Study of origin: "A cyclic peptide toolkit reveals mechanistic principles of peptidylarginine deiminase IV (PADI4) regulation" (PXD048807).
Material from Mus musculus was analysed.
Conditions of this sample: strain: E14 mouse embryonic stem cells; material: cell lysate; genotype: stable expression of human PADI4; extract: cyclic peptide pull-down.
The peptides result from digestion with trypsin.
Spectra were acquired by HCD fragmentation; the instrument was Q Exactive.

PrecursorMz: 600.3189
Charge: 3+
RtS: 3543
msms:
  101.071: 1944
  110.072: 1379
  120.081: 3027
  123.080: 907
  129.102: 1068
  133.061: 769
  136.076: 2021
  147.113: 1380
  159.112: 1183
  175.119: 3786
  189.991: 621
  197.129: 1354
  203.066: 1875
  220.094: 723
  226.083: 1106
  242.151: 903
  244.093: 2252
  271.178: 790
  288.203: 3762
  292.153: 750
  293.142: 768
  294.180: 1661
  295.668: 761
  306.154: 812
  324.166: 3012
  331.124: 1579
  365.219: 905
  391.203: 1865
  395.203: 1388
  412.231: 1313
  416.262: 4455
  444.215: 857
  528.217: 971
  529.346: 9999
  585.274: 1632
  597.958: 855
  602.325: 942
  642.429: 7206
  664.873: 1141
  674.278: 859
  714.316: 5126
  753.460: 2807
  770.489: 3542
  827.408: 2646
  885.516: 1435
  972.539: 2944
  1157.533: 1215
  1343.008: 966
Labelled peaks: 175.119 (y1); 288.203 (y2); 416.262 (y3); 529.346 (y4); 642.429 (y5); 770.489 (y6); 885.516 (y7); 972.539 (y8); 324.166 (b3); 395.203 (b4); 585.274 (b5); 293.142 (b5++); 714.316 (b6); 827.408 (b7); 1157.533 (b10); 271.178 (y2-NH3); 753.460 (y6-NH3); 306.154 (b3-H2O); 159.112 (a2); 203.066 (int SD); 242.151 (int QL); 244.093 (int DQ); 331.124 (int SDQ); 528.217 (int HAW(kyn)E); 101.071 (immonium Q); 110.072 (immonium H)
Peptide matches:
#1 SVHAW(kyn)EISDQLLQIR - 90%
Monoisotopic mass: 1797.9373 Da
Precursor mass error: -1.4 ppm
Share of listed intensity explained: 73%
Backbone bonds with an ion: 12 of 14
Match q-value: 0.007
Measured neutral mass: 1797.935 Da
Order not fixed by the main ion series: S1-H3